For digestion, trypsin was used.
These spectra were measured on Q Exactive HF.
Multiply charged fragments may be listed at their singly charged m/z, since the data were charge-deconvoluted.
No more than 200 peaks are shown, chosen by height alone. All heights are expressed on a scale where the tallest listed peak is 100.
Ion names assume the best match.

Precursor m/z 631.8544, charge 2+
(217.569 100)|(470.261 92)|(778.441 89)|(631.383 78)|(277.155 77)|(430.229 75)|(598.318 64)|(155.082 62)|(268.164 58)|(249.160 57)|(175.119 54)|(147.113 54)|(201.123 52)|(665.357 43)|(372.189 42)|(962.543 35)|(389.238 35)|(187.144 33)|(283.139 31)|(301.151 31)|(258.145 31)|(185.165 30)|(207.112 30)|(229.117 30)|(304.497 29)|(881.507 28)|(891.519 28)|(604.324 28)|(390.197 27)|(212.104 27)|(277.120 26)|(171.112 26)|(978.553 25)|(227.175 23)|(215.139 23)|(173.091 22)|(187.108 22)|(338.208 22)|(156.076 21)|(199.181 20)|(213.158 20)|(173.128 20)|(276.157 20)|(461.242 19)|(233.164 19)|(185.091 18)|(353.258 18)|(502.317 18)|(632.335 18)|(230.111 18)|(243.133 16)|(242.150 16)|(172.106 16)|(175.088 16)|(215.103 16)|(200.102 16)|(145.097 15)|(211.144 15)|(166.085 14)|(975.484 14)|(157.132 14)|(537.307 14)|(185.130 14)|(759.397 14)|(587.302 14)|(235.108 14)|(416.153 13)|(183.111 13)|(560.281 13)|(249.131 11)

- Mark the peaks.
  145.097 a2, 147.113 y1, 155.082 b2-H2O, 173.091 b2, 258.145 y2-H2O, 276.157 y2, 283.139 b3-H2O, 301.151 b3, 372.189 b4, 389.238 y3, 461.242 AIFE internal, 502.317 y4, 537.307 y9-NH3²⁺, 778.441 y6, 891.519 y7, 962.543 y8

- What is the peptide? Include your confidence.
  ATQAIFEILEK
Chance of being right: 99%